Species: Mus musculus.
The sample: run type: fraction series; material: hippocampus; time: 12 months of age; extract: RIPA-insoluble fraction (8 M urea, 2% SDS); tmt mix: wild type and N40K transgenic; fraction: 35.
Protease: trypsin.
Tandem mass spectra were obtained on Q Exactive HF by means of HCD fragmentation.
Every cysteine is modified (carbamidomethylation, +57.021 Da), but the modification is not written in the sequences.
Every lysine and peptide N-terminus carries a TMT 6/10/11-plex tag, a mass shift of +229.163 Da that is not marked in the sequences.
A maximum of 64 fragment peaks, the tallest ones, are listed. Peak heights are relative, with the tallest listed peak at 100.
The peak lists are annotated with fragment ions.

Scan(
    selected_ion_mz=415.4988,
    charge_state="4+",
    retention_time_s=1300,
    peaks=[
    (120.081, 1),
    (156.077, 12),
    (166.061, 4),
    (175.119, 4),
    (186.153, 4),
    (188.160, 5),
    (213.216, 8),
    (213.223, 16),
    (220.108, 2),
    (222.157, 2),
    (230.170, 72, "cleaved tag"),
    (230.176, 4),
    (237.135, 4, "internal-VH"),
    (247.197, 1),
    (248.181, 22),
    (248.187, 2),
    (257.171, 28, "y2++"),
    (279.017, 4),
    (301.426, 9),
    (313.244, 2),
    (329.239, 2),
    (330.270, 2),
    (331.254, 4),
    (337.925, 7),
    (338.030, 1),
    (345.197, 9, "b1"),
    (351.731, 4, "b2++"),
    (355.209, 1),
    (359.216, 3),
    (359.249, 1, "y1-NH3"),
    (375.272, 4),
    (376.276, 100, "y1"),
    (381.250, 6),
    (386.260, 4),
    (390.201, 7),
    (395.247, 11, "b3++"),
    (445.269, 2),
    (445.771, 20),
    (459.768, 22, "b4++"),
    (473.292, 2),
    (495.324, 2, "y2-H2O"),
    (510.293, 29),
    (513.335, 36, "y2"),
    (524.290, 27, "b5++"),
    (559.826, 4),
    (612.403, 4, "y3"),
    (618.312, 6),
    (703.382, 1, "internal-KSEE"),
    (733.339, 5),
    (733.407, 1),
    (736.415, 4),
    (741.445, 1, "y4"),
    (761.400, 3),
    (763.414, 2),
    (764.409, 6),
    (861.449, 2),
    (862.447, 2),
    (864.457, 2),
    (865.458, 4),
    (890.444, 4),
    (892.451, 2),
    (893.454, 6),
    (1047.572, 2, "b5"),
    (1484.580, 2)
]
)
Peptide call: DKSEEVHK, 0.99
Molecular formula: C64[13C]12H126N15[15N]3O22
Calculated monoisotopic mass: 1657.9608 Da
Mass error: +3.2 ppm
Explained intensity: 56%
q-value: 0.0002
Protein's organism: Mus musculus
Residues the ladder does not order: none